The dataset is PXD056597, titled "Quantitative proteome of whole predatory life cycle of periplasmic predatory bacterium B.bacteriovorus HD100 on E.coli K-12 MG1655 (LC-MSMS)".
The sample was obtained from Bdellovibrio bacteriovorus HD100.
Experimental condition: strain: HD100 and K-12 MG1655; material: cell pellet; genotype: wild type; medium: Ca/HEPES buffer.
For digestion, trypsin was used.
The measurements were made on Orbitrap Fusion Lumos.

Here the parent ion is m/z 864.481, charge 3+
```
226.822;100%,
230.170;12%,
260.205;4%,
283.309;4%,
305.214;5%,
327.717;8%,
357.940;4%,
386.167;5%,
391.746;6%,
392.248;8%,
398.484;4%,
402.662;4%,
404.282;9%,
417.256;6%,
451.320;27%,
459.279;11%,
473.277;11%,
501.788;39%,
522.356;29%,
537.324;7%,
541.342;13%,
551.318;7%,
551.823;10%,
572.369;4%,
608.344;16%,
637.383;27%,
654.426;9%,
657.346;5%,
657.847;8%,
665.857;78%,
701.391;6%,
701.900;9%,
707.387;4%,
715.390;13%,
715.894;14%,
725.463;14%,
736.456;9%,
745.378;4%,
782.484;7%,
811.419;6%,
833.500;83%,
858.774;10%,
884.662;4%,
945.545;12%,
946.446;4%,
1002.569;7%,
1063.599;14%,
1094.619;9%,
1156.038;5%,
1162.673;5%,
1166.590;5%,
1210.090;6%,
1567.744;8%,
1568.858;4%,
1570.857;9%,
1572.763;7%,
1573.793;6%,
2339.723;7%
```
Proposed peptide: (tmtpro)-VHLAGYGVNDVVTEPVDAK(tmtpro)
Posterior probability: 0.99
Mods: a TMTpro tag on the N-terminus and a TMTpro tag on K19
Matched intensity: 63%
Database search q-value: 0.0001
Protein: Serine protease (Bd2923, Q6MJ60)
Protein positions: 196-214
Protein's organism: Bdellovibrio bacteriovorus
Precursor neutral mass: 2590.421 Da
Order taken from the database: T13-E14
Marked peaks:
m/z 305.214: whole tag
m/z 327.717: b3^2
m/z 386.167: GVND internal
m/z 391.746: b5^2
m/z 404.282: b1
m/z 417.256: y5^2
m/z 451.320: y1
m/z 473.277: b6^2
m/z 501.788: b7^2
m/z 522.356: y2
m/z 541.342: b2
m/z 551.318: b8^2
m/z 608.344: b9^2
m/z 637.383: y3
m/z 654.426: b3
m/z 657.346: b10-17^2
m/z 657.847: b10-17^2 13C
m/z 665.857: b10^2
m/z 715.390: b11^2
m/z 715.894: b11^2 13C
m/z 725.463: b4
m/z 736.456: y4
m/z 782.484: b5
m/z 833.500: y5
m/z 945.545: b6
m/z 1002.569: b7
m/z 1063.599: y7
m/z 1162.673: y8